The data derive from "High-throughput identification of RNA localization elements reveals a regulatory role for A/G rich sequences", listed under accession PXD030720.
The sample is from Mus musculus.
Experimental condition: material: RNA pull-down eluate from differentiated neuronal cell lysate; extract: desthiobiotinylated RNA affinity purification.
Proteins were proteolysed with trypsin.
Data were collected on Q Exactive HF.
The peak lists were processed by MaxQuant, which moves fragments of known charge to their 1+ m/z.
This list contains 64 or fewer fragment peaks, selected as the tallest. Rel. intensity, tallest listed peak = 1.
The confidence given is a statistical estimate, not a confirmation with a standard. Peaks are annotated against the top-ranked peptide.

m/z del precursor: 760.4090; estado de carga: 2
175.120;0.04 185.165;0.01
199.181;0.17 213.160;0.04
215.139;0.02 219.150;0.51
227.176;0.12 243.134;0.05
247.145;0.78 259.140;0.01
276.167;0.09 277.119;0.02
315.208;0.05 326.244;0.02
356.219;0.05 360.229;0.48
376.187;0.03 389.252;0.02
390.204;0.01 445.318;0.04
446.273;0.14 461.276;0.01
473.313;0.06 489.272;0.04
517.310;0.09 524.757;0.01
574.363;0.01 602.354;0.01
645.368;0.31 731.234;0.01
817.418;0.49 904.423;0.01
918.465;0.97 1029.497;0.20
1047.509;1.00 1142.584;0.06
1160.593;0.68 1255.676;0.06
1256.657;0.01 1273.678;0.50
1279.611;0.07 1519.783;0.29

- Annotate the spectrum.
  - y(1), 175.12
- y(2), 276.17
- y(3), 389.25
- y(4), 446.27
- y(5), 517.31
- y(6), 645.37
- y(8), 817.42
- y(9), 918.47
- y(10), 1047.51
- y(11), 1160.59
- y(12), 1273.68
- b(2), 247.15
- b(3), 360.23
- b(4), 473.31
- b(5), 602.35
- y(2)-NH3, 259.14
- y(10)-H2O, 1029.50
- y(11)-H2O, 1142.58
- y(12)-H2O, 1255.68
- y(12)-NH3, 1256.66
- a(2), 219.15
- a(4), 445.32
- a(5), 574.36
- internal VL-CO, 185.17
- internal LL-CO, 199.18
- internal VL, 213.16
- internal IT, 215.14
- internal LL, 227.18
- internal LE, 243.13
- internal VLL, 326.24
- internal LLE, 356.22

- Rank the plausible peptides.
  #1 FVLLETGDQAGITR (very strong, 99%)

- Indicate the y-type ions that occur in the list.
  y1, y2, y3, y4, y5, y6, y8, y9, y10, y11 and y12.